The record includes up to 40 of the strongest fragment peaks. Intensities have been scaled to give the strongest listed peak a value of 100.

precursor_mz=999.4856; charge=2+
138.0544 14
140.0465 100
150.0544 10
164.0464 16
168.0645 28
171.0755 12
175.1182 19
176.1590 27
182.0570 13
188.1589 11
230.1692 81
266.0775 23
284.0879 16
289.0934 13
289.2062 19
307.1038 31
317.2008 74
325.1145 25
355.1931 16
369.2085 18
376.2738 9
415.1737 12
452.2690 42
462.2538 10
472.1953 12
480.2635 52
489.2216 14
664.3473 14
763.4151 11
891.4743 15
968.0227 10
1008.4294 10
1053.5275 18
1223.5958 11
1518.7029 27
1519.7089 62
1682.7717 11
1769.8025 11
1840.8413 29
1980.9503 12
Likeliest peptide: [TMT6plex]-SYPSVQVNNYQGPC[Carbamidomethyl]R (confidence 0.99)
Theoretical neutral mass: 1996.9628 Da; Mass error: -3.1 ppm; Matched intensity: 43%; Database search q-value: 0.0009; Neutral mass: 1996.957 Da
Assignments:
y1	175.1182
cleaved tag	230.1692
a1	289.2062
b1	317.2008
y3-17	415.1737
a2	452.2690
b2-18	462.2538
y4-17	472.1953
b2	480.2635
y4	489.2216
b4	664.3473
b5	763.4151
b6	891.4743
y8	1008.4294
y13	1518.7029

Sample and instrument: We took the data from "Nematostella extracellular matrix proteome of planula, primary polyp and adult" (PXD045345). Sample organism: Nematostella vectensis. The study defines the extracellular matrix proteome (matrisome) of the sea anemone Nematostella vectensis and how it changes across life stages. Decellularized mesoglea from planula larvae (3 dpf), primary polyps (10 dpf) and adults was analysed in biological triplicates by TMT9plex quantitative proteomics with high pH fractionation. The sample: material: decellularized mesoglea (extracellular matrix). The proteins had been digested by trypsin. Instrument = Q Exactive.